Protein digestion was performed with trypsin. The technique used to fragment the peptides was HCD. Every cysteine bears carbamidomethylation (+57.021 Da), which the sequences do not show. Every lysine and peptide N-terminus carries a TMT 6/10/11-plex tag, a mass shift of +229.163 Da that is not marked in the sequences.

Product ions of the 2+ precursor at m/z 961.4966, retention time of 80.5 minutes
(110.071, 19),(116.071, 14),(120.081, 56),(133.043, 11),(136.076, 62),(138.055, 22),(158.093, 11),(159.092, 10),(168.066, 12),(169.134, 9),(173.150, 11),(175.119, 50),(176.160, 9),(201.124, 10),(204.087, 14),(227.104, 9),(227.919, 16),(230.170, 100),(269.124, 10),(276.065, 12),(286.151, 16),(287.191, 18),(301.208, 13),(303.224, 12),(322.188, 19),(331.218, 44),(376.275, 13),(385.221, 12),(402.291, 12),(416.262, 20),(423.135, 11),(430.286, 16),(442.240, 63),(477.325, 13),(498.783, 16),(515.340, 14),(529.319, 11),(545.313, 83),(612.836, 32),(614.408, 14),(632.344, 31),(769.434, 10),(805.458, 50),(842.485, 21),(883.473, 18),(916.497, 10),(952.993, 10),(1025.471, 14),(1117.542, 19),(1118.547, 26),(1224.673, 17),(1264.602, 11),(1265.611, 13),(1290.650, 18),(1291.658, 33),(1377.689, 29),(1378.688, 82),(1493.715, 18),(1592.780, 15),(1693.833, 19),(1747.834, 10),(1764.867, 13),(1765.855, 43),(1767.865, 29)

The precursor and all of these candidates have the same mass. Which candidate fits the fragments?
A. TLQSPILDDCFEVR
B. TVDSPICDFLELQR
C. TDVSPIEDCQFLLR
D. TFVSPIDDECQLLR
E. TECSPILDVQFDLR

Option B, TVDSPICDFLELQR.

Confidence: near certain
Labelled peaks: 175.119 = y1+, 416.262 = y3+, 805.458 = y6+, 1290.650 = y10+, 331.218 = b1+, 430.286 = b2+, 545.313 = b3+, 632.344 = b4+, 842.485 = b6+, 1117.542 = b8+, 1264.602 = b9+, 1377.689 = b10+, 158.093 = y1-NH3+, 286.151 = y2-NH3+, 303.224 = a1+, 402.291 = a2+, 952.993 = precursor-NH3++, 423.135 = internal CDF, 120.081 = imm(F), 133.043 = imm(C(cam)), 230.170 = cleaved tag, 1118.547 = b8+ M+1, 1265.611 = b9+ M+1